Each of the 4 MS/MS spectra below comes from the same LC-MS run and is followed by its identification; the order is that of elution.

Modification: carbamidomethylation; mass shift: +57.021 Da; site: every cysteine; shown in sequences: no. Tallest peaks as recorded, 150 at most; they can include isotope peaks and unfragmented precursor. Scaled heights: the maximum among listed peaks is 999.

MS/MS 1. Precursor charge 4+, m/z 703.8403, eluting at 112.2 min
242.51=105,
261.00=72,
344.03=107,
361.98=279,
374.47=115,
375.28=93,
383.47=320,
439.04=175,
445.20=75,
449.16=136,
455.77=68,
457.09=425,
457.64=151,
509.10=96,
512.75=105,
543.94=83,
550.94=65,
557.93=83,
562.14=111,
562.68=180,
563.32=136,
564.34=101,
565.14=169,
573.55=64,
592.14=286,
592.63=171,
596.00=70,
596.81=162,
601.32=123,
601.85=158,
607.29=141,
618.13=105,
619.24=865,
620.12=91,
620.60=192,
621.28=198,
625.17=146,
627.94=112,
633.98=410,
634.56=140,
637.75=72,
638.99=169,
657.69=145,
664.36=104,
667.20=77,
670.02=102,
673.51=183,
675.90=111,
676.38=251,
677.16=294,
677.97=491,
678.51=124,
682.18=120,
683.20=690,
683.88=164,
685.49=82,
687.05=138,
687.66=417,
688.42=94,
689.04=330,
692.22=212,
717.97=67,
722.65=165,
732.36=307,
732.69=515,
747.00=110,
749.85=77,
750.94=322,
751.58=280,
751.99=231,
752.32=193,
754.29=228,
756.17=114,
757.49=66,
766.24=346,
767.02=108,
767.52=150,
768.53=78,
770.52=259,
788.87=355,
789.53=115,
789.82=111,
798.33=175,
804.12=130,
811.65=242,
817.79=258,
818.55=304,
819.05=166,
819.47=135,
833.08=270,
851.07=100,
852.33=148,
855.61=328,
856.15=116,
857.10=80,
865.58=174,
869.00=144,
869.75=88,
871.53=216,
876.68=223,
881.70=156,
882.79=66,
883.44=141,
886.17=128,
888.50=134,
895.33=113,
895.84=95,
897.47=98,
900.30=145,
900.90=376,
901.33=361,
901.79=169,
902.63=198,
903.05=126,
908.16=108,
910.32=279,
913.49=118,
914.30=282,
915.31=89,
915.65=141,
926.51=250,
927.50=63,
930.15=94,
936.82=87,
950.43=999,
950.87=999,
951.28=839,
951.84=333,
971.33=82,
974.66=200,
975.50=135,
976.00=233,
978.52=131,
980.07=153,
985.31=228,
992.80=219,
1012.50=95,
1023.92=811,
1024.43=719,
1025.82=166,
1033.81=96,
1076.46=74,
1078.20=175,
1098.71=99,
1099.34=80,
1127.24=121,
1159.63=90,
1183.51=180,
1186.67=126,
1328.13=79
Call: GIASM(+15.99)HCSANVGEKGDVAVFFGLSGTGK
Confidence in the match: high
Could also be: none in contention
Mods: oxidation on M5
Backbone bonds with an ion: 8 of 27
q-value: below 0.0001
Precursor neutral mass: 2811.332 Da
Fragment ions: 449.16: y5 | 562.14: y6 | 619.24: y7 | 620.12: y7 13C | 633.98: b19 3+ | 677.97: y14 2+ | 683.20: b20 3+ | 732.36: b21 3+ | 766.24: y8 | 788.87: b23 3+ | 865.58: b17 2+ | 900.90: b18 2+ | 913.49: y9 | 950.43: b19 2+ | 1012.50: y10 | 1023.92: b20 2+ | 1183.51: b12-H2O

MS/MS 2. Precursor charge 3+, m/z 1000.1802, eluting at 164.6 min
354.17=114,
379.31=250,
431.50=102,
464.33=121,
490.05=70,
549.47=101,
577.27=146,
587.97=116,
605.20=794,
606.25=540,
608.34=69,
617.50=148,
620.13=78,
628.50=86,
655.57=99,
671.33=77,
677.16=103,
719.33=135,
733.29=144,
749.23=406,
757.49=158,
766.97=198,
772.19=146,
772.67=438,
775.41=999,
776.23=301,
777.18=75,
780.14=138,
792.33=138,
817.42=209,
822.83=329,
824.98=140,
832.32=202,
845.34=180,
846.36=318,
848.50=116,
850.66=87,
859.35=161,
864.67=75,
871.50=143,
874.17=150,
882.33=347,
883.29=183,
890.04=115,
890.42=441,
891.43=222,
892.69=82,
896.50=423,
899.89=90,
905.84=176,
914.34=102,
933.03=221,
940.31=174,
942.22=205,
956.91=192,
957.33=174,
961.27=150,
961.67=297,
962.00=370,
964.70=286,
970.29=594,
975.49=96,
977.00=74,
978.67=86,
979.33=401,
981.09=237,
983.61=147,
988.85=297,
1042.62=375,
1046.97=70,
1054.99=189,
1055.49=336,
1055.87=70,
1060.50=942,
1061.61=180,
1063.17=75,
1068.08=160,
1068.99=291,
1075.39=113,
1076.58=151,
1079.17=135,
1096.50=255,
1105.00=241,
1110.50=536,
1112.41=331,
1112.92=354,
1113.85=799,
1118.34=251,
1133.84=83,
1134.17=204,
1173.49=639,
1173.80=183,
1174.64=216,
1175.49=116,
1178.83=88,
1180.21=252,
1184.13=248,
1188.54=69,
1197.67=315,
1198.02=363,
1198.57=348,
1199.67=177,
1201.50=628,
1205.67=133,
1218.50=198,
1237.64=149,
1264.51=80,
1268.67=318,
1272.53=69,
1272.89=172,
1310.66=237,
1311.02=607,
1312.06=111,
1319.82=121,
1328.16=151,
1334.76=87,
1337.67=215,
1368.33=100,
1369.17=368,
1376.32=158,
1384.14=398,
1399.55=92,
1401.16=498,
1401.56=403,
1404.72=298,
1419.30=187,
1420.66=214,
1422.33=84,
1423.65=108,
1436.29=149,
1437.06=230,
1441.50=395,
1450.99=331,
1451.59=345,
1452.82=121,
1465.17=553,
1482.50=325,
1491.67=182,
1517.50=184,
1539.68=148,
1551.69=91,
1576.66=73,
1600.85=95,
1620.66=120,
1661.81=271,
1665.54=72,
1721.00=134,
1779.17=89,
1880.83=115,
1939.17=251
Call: KAEQYLLENETTKNYLGIDGIPEFGR
Confidence in the match: very high
Could also be: none in contention
Mods: none
Backbone bonds with an ion: 13 of 25
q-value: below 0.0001
Precursor neutral mass: 2997.519 Da
Fragment ions: 605.20: y5 | 620.13: b5 | 733.29: b6 | 775.41: y7 | 776.23: y7 13C | 822.83: b14-H2O 2+ | 846.36: b7 | 890.42: y8 | 891.43: y8 13C | 970.29: b16 2+ | 975.49: b8 | 1055.49: b18 2+ | 1060.50: y10 | 1061.61: y10 13C | 1112.92: b19 2+ | 1133.84: y20 2+ | 1173.49: y11 | 1188.54: b21-H2O 2+ | 1198.02: b21 2+ | 1201.50: b10-NH3 | 1218.50: b10 | 1311.02: b23 2+ | 1384.14: b24 2+ | 1420.66: b12

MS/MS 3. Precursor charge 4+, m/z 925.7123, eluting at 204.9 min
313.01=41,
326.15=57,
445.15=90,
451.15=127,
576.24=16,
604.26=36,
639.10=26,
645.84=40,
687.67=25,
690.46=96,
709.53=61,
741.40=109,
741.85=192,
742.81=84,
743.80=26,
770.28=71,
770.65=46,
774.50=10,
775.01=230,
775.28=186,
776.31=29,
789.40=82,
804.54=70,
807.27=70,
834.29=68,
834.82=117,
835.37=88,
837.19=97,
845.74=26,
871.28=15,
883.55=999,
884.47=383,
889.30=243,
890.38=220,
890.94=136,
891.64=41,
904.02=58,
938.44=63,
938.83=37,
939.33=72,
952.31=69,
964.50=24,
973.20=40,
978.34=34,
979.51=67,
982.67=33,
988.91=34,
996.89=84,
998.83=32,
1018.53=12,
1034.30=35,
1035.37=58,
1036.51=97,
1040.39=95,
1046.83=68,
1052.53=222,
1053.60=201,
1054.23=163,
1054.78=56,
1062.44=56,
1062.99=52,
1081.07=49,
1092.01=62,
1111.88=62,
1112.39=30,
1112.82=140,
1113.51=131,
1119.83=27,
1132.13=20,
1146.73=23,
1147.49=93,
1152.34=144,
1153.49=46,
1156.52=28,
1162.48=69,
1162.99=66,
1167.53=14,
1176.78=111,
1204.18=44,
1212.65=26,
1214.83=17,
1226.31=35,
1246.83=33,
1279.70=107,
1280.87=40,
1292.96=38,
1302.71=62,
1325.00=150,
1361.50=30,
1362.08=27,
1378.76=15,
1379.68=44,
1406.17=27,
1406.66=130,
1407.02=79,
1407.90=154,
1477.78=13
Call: RGQDDAIM(+15.99)EEHQIQPIDMVVVNLYPFAQTVAR
Confidence in the match: very high
Could also be: none in contention
Mods: oxidation on M8
Backbone bonds with an ion: 9 of 31
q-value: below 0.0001
Precursor neutral mass: 3698.820 Da
Fragment ions: 445.15: y8 2+ | 741.85: b19 3+ | 775.01: b20 3+ | 834.82: b14 2+ | 889.30: y8 | 996.89: b17 2+ | 1052.53: y9 | 1062.44: b18 2+ | 1081.07: y19 2+ | 1147.49: y10-H2O | 1152.34: b30 3+ or b20-H2O 2+ | 1279.70: y11 | 1280.87: y11 13C | 1325.00: b23 2+ | 1378.76: y12 | 1406.66: b24 2+ | 1477.78: y13

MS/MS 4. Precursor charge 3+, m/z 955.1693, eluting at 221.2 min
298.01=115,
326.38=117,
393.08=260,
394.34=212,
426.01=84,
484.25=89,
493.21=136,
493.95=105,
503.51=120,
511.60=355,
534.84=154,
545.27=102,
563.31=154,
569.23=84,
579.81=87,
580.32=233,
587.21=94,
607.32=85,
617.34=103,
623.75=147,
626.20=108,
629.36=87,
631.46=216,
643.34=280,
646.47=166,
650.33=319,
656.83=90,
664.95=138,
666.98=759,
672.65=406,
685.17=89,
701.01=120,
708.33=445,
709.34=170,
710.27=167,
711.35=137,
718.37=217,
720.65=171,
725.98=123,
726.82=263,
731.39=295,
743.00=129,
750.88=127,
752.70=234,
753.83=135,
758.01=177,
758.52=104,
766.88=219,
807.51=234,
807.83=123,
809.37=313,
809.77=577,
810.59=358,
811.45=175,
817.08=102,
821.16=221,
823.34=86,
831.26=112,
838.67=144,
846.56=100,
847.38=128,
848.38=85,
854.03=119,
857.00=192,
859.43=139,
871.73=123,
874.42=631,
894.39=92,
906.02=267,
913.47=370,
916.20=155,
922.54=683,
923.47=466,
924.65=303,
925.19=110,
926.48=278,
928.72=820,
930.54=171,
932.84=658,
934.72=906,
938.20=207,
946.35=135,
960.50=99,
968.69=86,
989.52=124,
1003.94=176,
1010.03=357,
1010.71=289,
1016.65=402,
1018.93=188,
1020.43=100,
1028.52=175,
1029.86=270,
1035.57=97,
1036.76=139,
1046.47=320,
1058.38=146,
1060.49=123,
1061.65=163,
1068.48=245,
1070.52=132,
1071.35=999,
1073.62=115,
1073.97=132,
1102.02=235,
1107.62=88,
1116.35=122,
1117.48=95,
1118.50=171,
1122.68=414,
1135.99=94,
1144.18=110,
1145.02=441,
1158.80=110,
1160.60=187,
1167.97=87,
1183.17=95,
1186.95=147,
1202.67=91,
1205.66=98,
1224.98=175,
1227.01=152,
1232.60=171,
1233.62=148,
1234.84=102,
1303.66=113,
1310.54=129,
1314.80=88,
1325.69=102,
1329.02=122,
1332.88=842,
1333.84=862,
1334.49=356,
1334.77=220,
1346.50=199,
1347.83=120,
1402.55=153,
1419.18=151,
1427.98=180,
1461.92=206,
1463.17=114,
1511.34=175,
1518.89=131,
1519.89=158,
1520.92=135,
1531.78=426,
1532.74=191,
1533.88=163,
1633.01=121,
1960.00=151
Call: GTGKWTSQSALDLGEPLSLITESVFAR
Confidence in the match: very high
Could also be: none in contention
Mods: none
Backbone bonds with an ion: 16 of 26
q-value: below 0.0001
Precursor neutral mass: 2862.486 Da
Fragment ions: 393.08: y3 | 631.46: b6 | 666.98: y12 2+ | 708.33: y6 | 709.34: y6 13C | 718.37: b7 | 731.39: y13 2+ | 809.37: y7 | 846.56: b8 | 871.73: b17 2+ | 874.42: y16 2+ | 922.54: y8 | 923.47: y8 13C | 1010.03: y19 2+ | 1035.57: y9 | 1073.62: y20 2+ | 1122.68: y10 | 1167.97: y22 2+ | 1186.95: b23 2+ | 1232.60: b12 | 1233.62: b12 13C | 1314.80: y12-H2O | 1332.88: y12 | 1333.84: y12 13C | 1461.92: y13 | 1518.89: y14 | 1531.78: b15 | 1532.74: b15 13C

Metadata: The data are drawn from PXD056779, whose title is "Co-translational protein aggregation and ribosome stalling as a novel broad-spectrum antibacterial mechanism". The origin of the sample is Escherichia coli. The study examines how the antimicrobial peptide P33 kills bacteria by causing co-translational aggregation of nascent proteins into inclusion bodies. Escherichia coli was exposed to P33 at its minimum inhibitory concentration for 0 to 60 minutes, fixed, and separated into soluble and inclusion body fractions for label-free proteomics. Sample conditions: material: cells. Enzyme: trypsin. Data were collected on LTQ Orbitrap Elite. The fragment scans are low resolution (about ±0.5 m/z).